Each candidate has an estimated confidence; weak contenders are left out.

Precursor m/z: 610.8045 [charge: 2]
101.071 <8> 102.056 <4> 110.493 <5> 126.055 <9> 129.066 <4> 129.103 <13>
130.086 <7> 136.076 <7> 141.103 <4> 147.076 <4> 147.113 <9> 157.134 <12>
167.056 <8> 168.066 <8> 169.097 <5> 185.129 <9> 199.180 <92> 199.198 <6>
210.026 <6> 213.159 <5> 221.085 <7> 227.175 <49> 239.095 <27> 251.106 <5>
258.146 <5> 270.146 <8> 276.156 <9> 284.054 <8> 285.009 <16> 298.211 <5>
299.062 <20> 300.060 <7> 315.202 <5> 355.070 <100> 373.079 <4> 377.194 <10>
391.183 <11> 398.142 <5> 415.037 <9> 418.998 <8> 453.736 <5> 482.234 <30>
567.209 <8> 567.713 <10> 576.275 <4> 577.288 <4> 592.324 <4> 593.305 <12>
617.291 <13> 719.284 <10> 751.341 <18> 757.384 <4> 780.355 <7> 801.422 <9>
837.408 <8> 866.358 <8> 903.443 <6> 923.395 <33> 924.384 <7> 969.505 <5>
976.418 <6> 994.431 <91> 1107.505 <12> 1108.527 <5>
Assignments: y1+ +K at 147.113 | y2+ +E at 276.156 | y3+ +D at 391.183 | y5+ +SV at 577.288 | y7+ +SS at 751.341 | y8+ +D at 866.358 | y9+ +G at 923.395 | y10+ +A at 994.431 | y11+ +L at 1107.505 | b2+ +IL at 227.175 | b3+ +A at 298.211 | y1-H2O+ at 129.103 | y1-NH3+ at 130.086 | y2-H2O+ at 258.146 | y10-H2O+ at 976.418 | a2+ at 199.180 | internal AG-CO at 101.071 | internal AG at 129.066 | internal LA-CO at 157.134 | internal LA at 185.129 | imm(E) at 102.056
Shortlist:
#1 ILAGDSSSVDEK, near certain, 99%
Mods: none; Theoretical neutral mass: 1219.5932 Da; Error: +1.0 ppm; Residues whose order the peaks leave open: S8-V9

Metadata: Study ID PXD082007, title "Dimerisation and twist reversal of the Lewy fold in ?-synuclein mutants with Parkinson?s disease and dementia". The specimen is from Homo sapiens. Experimental condition: material: brain; extract: sarkosyl-insoluble fraction; method: label-free LC-MS/MS, Q Exactive Plus. The protease used was trypsin. How were the ions fragmented? By HCD.